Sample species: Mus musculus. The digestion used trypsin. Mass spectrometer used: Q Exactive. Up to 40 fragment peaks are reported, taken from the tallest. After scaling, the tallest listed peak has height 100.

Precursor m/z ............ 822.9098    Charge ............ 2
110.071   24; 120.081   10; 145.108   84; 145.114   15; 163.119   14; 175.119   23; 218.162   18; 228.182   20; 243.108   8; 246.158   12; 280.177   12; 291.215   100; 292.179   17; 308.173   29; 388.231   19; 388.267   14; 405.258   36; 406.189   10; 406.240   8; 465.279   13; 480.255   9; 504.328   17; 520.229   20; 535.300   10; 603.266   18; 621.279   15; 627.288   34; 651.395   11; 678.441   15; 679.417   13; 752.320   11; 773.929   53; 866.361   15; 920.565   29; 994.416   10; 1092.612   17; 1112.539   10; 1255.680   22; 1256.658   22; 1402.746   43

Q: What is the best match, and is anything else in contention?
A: [iTRAQ4plex]-TC[Carbamidomethyl]NTMNQFVNK[iTRAQ4plex], very high

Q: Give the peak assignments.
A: immonium F 120.081 | cleaved tag 145.108 | a_1 218.162 | b_1 246.158 | y_1 291.215 | y_2-NH3 388.231 | y_2 405.258 | b_2 406.189 | y_3 504.328 | b_3 520.229 | b_4-H2O 603.266 | b_4 621.279 | y_4 651.395 | b_5 752.320 | b_6 866.361 | b_7 994.416

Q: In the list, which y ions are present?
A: y1, y2, y3 and y4.

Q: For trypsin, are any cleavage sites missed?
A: No missed cleavages.

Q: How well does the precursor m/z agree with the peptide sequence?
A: The theoretical value, m/z 822.9074, yields a relative error of +2.9 ppm.

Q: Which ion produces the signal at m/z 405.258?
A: m/z 405.258: y_2, the last 2 residues (NK), charge 1+.